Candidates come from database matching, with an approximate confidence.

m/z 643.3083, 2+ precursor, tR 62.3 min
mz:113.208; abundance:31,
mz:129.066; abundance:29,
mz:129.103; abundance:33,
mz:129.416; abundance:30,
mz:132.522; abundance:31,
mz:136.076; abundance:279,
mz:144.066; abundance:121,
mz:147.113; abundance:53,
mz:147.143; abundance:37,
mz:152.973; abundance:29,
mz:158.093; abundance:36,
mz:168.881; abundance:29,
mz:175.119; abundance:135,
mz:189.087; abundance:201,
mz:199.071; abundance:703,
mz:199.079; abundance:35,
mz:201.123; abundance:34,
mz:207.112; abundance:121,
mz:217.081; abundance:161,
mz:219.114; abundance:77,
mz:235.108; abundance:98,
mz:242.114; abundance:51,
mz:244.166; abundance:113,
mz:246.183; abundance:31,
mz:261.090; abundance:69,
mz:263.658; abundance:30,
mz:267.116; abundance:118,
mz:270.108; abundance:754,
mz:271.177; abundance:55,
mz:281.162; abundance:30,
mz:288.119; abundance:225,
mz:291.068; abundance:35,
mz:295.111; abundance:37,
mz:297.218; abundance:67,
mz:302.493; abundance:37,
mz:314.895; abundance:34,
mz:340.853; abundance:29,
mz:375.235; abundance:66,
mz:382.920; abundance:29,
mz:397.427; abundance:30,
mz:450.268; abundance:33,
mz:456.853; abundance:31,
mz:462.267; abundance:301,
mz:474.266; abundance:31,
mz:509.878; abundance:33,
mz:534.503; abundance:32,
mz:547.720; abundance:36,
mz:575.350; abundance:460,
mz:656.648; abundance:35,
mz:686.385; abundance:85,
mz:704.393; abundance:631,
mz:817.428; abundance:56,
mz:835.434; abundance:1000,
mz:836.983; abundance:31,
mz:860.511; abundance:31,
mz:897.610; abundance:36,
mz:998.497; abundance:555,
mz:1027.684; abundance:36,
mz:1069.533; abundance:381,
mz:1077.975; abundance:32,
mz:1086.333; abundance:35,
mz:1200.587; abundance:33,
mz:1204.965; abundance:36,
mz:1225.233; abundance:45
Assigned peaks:
- Y immonium, 136.076
- y_1-17, 158.093
- y_1, 175.119
- a_2, 189.087
- b_2-18, 199.071
- LS internal, 201.123
- AY-28 internal, 207.112
- b_2, 217.081
- AY internal, 235.108
- ME internal, 261.090
- YM-28 internal, 267.116
- b_3-18, 270.108
- y_2-17, 271.177
- b_3, 288.119
- YM internal, 295.111
- y_3, 375.235
- y_4, 462.267
- y_5, 575.350
- y_6-18, 686.385
- y_6, 704.393
- y_7-18, 817.428
- y_7, 835.434
- y_8, 998.497
- y_9, 1069.533
Interpretation: DTAYMELSSLR
Match confidence: secure
Runners-up: n/a
Mods: none; Precursor mass error: +0.0 ppm; Intensity explained: 80%; Observed mass: 1284.602 Da; Stretches of unproven order: D1-T2, S9-L10

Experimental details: Species sampled: Homo sapiens. Sample details: clinical group: histologically normal; time: adult; material: pancreas; extract: basic reversed-phase peptide fractionation; method: basic reversed-phase fractionation, LTQ Orbitrap Elite; fraction: 06. Fragmentation type: HCD.